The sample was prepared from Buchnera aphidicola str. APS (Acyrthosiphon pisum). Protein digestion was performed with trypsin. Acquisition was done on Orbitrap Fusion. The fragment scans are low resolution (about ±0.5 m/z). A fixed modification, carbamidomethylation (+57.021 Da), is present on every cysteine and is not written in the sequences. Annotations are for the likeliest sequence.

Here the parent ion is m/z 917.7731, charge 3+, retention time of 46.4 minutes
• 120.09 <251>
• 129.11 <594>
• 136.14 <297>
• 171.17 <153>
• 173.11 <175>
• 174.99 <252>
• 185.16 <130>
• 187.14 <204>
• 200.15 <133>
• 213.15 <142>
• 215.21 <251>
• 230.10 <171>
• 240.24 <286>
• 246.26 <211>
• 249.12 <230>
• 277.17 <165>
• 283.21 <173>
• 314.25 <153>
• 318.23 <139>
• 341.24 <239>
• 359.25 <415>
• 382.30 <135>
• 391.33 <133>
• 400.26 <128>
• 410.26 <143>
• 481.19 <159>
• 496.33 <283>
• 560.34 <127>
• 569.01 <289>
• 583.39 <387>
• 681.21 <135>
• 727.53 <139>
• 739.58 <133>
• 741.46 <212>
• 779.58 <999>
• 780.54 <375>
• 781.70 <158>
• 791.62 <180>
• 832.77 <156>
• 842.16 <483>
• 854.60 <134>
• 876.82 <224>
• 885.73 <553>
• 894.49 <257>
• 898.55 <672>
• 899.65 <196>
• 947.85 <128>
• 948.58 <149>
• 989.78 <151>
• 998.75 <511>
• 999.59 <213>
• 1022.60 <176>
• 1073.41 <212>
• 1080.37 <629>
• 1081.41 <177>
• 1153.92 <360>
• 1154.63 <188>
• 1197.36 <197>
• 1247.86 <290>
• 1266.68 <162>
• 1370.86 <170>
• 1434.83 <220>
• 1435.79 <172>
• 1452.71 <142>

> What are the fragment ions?
ion	m/z
y2 +AR	246.26
y4 +HL	496.33
y5 +S	583.39
y7 +PV	779.58
y8 +D	894.49
y9 +Q	1022.60
y11 +DE	1266.68
y13 +GE	1452.71
y14^2 +E	791.62
y15^2 +T	842.16
y16^2 +L	898.55
y17^2 +V	947.85
y18^2 +T	998.75
y19^2 +Y	1080.37
y20^2 +F	1153.92
y22^2 +TS	1247.86
a3	230.10
b4-H2O or y3-H2O	341.24
y3 or b4	359.25
y21^2 or b22^2	1197.36
F immonium	120.09
Y immonium	136.14
y7 iso1	780.54

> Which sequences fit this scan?
GSITSFYTVLTEGEDEQDPVSHLAR [99%]

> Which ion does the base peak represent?
The annotation at m/z 779.58 is y7, which stands for the last 7 residues (PVSHLAR), charge 1+.

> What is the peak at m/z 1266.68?
mz=1266.68; ion=y11; description=the last 11 residues (DEQDPVSHLAR), charge 1+

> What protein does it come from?
Flagellum-specific ATP synthase (fliI, P57178), residues 333 to 357.